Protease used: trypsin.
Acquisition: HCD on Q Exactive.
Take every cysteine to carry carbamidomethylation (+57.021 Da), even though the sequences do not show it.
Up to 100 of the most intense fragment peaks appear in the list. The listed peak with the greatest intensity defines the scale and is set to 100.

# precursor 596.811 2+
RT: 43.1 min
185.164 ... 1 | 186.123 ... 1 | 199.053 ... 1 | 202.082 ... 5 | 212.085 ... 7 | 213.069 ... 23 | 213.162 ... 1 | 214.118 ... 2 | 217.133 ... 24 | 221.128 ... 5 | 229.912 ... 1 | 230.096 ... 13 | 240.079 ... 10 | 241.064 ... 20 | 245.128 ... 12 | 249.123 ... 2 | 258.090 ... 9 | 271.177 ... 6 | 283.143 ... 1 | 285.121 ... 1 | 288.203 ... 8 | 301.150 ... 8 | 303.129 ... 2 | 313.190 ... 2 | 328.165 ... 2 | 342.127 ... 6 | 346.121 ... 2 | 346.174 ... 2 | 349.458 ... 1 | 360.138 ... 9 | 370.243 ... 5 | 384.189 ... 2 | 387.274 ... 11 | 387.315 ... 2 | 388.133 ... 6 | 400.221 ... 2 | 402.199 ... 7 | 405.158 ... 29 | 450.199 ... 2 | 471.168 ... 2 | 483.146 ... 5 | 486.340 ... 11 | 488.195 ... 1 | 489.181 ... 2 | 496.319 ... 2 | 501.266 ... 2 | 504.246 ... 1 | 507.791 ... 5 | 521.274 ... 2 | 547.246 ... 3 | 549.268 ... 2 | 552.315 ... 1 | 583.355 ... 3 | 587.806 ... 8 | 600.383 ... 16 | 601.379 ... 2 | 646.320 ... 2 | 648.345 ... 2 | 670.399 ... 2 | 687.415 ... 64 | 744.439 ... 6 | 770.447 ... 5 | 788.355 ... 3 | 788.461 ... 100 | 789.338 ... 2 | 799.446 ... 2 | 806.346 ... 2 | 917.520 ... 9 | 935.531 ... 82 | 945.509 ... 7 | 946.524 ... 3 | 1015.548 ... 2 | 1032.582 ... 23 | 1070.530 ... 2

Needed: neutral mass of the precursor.
Evaluating 2 × (m/z − 1.00728) gives 1191.607 Da.

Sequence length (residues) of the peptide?
10 amino acid residues.

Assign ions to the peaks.
288.203 -> y2 +IR | 387.274 -> y3 +V | 486.340 -> y4 +V | 600.383 -> y5 +N | 687.415 -> y6 +S | 788.461 -> y7 +T | 935.531 -> y8 +F | 1032.582 -> y9 +P | 258.090 -> b2 +CP | 405.158 -> b3 +F | 806.346 -> b7 | 271.177 -> y2-17 | 370.243 -> y3-17 | 583.355 -> y5-17 | 770.447 -> y7-18 | 917.520 -> y8-18 | 1015.548 -> y9-17 | 507.791 -> y9-18(2+) | 240.079 -> b2-18 | 488.195 -> b4-18 | 230.096 -> a2 | 587.806 -> p-18(2+) | 185.164 -> int. VI-28 | 186.123 -> int. NV-28 | 202.082 -> int. SN | 213.162 -> int. VI | 214.118 -> int. NV | 217.133 -> int. PF-28 | 221.128 -> int. FT-28 | 245.128 -> int. PF | 249.123 -> int. FT | 285.121 -> int. TSN-18 | 301.150 -> int. SNV | 303.129 -> int. TSN | 328.165 -> int. PFT-18 | 346.174 -> int. PFT | 400.221 -> int. SNVV | 402.199 -> int. TSNV | 450.199 -> int. FTSN | 646.320 -> int. PFTSNV

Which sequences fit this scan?
CPFTSNVVIR [high, 99%]

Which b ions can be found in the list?
b2, b3 and b7.

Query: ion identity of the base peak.
m/z 788.461 corresponds to y7, i.e. the last 7 residues (TSNVVIR), charge 1+.